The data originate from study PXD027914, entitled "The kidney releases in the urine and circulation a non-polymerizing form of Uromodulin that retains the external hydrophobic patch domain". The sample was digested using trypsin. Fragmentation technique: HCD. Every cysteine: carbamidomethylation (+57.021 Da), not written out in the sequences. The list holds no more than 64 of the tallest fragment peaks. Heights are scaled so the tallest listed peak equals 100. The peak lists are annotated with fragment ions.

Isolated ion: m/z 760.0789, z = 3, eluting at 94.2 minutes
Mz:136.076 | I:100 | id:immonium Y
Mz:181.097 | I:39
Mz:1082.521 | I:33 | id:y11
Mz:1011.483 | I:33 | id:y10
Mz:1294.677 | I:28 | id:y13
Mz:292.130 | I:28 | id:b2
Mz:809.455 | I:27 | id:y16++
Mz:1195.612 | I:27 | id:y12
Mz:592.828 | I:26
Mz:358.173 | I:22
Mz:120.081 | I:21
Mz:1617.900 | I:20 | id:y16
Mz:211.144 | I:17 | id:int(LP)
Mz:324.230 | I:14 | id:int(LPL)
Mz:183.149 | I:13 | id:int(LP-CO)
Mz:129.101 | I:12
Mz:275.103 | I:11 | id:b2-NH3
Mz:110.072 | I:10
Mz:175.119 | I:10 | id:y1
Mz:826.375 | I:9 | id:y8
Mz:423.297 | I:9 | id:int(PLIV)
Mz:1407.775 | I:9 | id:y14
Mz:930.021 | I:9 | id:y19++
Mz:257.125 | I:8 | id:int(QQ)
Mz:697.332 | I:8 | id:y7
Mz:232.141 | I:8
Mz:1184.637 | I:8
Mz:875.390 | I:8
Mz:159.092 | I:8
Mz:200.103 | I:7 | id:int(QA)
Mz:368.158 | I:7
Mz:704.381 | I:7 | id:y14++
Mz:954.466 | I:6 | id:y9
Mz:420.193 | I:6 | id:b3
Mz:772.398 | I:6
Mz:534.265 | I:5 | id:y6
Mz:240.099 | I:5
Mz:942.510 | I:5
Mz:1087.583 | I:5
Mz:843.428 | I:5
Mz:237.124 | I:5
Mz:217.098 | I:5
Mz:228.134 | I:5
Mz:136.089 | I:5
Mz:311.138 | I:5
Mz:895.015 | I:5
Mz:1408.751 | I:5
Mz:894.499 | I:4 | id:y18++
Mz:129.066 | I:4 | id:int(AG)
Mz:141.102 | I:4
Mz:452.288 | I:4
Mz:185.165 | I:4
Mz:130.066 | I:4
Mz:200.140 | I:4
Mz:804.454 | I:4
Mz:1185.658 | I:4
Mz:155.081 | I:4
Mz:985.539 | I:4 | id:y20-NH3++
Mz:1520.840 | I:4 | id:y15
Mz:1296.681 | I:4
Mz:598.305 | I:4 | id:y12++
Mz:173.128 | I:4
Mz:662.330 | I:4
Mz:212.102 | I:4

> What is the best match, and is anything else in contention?
YQQAGLPLIVLAGKEYGAGSSR
Posterior probability: 0.99

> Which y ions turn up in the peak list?
y1, y6, y7, y8, y9, y10, y11, y12, y13, y14, y15, y16, y18 and y19.

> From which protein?
Cytoplasmic aconitate hydratase (ACO1, P21399), residues 759 to 780.